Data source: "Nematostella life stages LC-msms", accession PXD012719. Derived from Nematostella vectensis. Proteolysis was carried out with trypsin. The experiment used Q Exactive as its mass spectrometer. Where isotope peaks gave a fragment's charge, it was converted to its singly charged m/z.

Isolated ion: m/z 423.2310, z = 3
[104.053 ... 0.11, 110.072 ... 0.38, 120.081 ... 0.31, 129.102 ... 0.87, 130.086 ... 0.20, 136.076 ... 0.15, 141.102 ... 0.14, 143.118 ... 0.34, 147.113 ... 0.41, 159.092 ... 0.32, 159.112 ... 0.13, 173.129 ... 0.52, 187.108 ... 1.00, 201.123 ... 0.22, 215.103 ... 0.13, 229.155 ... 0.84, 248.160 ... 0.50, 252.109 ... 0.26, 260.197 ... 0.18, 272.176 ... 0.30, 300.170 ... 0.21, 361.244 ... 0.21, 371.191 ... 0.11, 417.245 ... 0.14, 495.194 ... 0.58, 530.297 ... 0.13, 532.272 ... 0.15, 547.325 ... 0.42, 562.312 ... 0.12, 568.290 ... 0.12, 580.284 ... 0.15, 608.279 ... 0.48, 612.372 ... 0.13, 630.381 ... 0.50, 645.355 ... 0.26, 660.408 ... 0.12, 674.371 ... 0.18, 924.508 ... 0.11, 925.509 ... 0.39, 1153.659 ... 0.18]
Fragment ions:
147.113 y1 +K
248.160 y2 +T
361.244 y3 +I
547.325 y4 +W
660.408 y5 +L
252.109 b2 +HN
495.194 b4 +EN
608.279 b5 +L
129.102 y1-H2O
130.086 y1-NH3
530.297 y4-NH3
580.284 a5
110.072 Imm-H
159.092 Imm-W
Best hit: HNENLLWITK
Reliability: almost certain, 99%
Modifications: none | Theoretical neutral mass: 1266.6721 Da | Share of listed intensity explained: 42% | Bonds covered: 7 of 9 | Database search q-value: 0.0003 | Precursor neutral mass: 1266.671 Da | Residues whose order the peaks leave open: H1-N2, E3-N4